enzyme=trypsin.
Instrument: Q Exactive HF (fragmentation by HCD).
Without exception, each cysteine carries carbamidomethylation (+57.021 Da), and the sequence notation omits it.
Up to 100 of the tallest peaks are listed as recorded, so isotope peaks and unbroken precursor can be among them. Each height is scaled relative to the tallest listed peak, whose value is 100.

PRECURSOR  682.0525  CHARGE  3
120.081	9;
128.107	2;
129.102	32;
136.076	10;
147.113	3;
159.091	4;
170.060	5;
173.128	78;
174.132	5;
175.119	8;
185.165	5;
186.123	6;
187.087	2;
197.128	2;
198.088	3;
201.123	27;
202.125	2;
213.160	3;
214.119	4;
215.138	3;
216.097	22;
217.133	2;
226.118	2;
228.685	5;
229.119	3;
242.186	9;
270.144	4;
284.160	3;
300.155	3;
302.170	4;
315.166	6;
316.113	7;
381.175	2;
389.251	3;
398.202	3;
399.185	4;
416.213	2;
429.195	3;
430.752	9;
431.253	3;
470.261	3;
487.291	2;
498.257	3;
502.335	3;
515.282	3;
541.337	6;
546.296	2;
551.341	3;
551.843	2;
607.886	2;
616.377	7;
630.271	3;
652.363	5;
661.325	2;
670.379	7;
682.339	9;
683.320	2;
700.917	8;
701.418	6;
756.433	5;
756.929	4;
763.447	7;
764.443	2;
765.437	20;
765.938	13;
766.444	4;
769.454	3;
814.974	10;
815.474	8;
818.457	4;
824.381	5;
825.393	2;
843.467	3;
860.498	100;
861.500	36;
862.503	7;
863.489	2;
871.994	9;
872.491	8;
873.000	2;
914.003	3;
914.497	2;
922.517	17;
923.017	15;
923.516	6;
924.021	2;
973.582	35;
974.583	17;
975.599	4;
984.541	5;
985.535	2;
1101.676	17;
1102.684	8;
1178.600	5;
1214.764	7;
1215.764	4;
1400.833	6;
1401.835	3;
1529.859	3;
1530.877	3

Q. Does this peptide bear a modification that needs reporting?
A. No modification to report.

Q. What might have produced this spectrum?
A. SLTNVEGELKLPFNLTLR (confidence 99%)

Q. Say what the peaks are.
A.
mz,ion
175.119,y1
389.251,y3
502.335,y4
616.377,y5
763.447,y6
860.498,y7
430.752,y7++
973.582,y8
487.291,y8++
1101.676,y9
551.341,y9++
1214.764,y10
607.886,y10++
1400.833,y12
700.917,y12++
1529.859,y13
765.437,y13++
814.974,y14++
871.994,y15++
922.517,y16++
201.123,b2
302.170,b3
416.213,b4
515.282,b5
186.123,y3-H2O++
843.467,y7-NH3
756.433,y13-H2O++
914.003,y16-NH3++
284.160,b3-H2O
398.202,b4-H2O
399.185,b4-NH3
498.257,b5-NH3
173.128,a2
197.128,internal-LT-H2O
198.088,internal-TN-H2O
214.119,internal-NV
215.138,internal-LT
216.097,internal-TN
229.119,internal-VE
242.186,internal-LK
300.155,internal-GEL
315.166,internal-TNV
316.113,internal-EGE
429.195,internal-EGEL
120.081,imm. F
174.132,a2 iso1
202.125,b2 iso1
431.253,y7++ iso1
551.843,y9++ iso1
701.418,y12++ iso1
756.929,y13-H2O++ iso1
765.938,y13++ iso1
766.444,y13++ iso2
815.474,y14++ iso1
861.500,y7 iso1
862.503,y7 iso2
872.491,y15++ iso1
873.000,y15++ iso2
914.497,y16-NH3++ iso1
923.017,y16++ iso1
923.516,y16++ iso2
924.021,y16++ iso3
974.583,y8 iso1
1102.684,y9 iso1
1215.764,y10 iso1
1401.835,y12 iso1

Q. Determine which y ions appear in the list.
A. y1, y3, y4, y5, y6, y7, y8, y9, y10, y12, y13, y14, y15 and y16.

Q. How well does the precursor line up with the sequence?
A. Calculation gives m/z 682.0528, hence an error of -0.4 ppm.

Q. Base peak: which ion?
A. m/z 860.498 is assigned as y7, that is, the last 7 residues (PFNLTLR), charge 1+.